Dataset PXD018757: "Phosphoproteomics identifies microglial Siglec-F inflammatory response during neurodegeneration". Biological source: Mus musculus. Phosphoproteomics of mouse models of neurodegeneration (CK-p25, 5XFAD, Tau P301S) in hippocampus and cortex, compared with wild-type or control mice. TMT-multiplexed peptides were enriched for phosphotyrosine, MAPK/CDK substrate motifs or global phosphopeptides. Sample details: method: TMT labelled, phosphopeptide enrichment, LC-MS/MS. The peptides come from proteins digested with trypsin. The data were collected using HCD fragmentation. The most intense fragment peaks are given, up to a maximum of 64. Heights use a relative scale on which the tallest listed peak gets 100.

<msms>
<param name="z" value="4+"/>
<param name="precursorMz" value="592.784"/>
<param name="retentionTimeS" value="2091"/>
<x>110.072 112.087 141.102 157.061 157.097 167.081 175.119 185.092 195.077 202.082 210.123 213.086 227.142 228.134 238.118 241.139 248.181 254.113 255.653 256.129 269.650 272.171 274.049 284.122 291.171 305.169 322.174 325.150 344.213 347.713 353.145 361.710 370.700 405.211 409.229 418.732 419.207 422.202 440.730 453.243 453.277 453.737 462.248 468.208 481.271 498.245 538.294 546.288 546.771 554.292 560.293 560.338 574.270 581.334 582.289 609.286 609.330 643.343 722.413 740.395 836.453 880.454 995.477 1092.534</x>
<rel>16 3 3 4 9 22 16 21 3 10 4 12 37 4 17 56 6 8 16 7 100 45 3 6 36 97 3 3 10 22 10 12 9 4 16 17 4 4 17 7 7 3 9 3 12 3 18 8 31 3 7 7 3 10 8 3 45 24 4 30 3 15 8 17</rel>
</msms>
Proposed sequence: (tmt)-GGHGAINSPSAPDAS(ph)PPHHPR 0.99
PTMs: a TMT 6/10/11-plex tag on the N-terminus and phosphorylation on S15
Molecular formula: C95[13C]4H152N32[15N]O33P
Cleavages seen: 14 of 20
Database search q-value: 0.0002
From protein: non-specific serine/threonine protein kinase (Lmtk3, A0A3B2WCD2)
Location: 1287-1307
Organism: Mus musculus
Labelled peaks: 110.072 (Imm-H), 112.087 (Imm-R-17), 157.097 (internal SP-28), 167.081 (internal SP-18), 175.119 (y1), 185.092 (internal SP), 202.082 (internal NS), 213.086 (internal PD), 228.134 (internal IN), 238.118 (internal PSA-18), 241.139 (b3(2+)), 256.129 (internal PSA), 269.650 (b4(2+)), 272.171 (y2), 284.122 (internal APD), 305.169 (b5(2+)), 322.174 (y5(2+)), 344.213 (b2), 361.710 (b6(2+)), 370.700 (y6(2+)), 405.211 (y7-98(2+)), 409.229 (y3), 418.732 (b7(2+)), 440.730 (y8-98(2+)), 453.243 (b8-18(2+)), 453.277 (a3), 453.737 (b8-17(2+)), 462.248 (b8(2+)), 468.208 (internal PSAPD), 481.271 (b3), 498.245 (y9-98(2+)), 538.294 (b4), 546.288 (y4), 546.771 (y10-98(2+)), 554.292 (b10(2+)), 581.334 (a5), 582.289 (y11-98(2+)), 609.330 (b5), 643.343 (y5), 722.413 (b6), 740.395 (y6), 836.453 (b7), 880.454 (y8-98), 995.477 (y9-98), 1092.534 (y10-98)